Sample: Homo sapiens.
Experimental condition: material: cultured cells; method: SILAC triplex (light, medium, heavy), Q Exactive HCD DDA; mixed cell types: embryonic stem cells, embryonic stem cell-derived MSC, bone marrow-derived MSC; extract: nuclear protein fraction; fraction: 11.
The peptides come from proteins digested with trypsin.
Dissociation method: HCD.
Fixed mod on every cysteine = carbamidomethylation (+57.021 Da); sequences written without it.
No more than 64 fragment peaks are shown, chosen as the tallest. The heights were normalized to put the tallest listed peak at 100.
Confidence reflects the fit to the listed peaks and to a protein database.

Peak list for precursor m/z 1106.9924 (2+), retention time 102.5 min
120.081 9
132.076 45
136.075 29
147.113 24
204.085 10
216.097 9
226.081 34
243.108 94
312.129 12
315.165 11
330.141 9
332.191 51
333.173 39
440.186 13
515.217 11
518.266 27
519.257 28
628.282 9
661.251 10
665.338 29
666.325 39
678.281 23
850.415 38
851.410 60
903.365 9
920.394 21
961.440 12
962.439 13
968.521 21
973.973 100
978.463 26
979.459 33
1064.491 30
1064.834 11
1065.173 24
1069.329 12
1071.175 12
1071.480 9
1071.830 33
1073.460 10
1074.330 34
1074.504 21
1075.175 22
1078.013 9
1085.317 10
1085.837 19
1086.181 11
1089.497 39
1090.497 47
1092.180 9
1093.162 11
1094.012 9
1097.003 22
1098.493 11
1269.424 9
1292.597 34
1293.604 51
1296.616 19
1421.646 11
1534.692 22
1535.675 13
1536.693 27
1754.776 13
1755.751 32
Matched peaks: Imm-F 120.081, Imm-Y 136.075, y1 147.113, internal QS 216.097, b2-NH3 226.081, b2 243.108, b3-H2O 312.129, y3-NH3 315.165, b3 330.141, y3 332.191, b4-H2O 440.186, b5 515.217, y4 518.266, b6-NH3 661.251, y5 665.338, b6 678.281, y7 851.410, b8-NH3 903.365, b8 920.394, y8-NH3 962.439, y8 979.459, y9-NH3 1090.497, precursor-NH3^2 1098.493, y10 1293.604, y11 1421.646, y12 1535.675
Top hit: NQSQGYNQWQQGQ(+0.98)FWGQK (40%); else NQSQGYNQWQQ(+0.98)GQFWGQK (35%); else NQSQGYNQWQ(+0.98)QGQFWGQK (10%); else NQSQGYNQWQQGQFWGQ(+0.98)K (10%)
The fragments leave the site open.
Protein match: Heterogeneous nuclear ribonucleoprotein U (HNRNPU, Q00839); Neutral mass: 2211.970 Da